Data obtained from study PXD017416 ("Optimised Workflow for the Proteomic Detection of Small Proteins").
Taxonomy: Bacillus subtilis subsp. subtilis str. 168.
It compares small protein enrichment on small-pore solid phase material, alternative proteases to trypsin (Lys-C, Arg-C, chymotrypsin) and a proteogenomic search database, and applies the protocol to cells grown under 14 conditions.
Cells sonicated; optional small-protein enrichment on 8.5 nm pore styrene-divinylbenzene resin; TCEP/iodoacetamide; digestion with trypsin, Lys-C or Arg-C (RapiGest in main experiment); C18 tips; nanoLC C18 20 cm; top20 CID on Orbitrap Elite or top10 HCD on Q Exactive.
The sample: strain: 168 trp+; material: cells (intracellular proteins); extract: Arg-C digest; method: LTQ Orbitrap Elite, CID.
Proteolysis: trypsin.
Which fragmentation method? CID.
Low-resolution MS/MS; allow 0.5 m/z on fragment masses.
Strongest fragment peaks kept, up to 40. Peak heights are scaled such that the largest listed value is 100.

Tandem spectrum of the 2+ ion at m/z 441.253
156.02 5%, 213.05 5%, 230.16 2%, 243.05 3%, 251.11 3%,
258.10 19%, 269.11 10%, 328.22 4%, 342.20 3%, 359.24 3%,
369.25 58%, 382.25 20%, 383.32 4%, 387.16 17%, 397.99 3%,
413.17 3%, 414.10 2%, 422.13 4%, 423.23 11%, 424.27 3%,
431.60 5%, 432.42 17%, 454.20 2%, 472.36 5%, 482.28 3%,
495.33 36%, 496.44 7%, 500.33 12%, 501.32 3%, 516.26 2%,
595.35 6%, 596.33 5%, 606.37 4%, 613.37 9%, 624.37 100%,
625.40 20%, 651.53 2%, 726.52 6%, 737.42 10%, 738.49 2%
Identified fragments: 156.02 = y1+, 269.11 = y2+, 382.25 = y3+, 495.33 = y4+, 624.37 = y5+, 737.42 = y6+, 369.25 = y6++, 258.10 = b3+, 387.16 = b4+, 500.33 = b5+, 613.37 = b6+, 726.52 = b7+, 251.11 = y2-H2O+, 606.37 = y5-H2O+, 482.28 = b5-H2O+, 595.35 = b6-H2O+, 230.16 = a3+, 359.24 = a4+, 432.42 = p-H2O++, 383.32 = y3+ iso1, 496.44 = y4+ iso1, 501.32 = b5+ iso1, 625.40 = y5+ iso1, 738.49 = y6+ iso1
Interpretation: SGIELLIH (90%)
Modifications: none
Chemical formula: C40H68N10O12
Theoretical neutral mass: 880.5018 Da
Backbone bonds with an ion: 6 of 7
From protein: Phosphotransferase enzyme IIA component PtsA (ptsA, P50829)
Neutral mass: 880.491 Da
Order taken from the database: S1-G2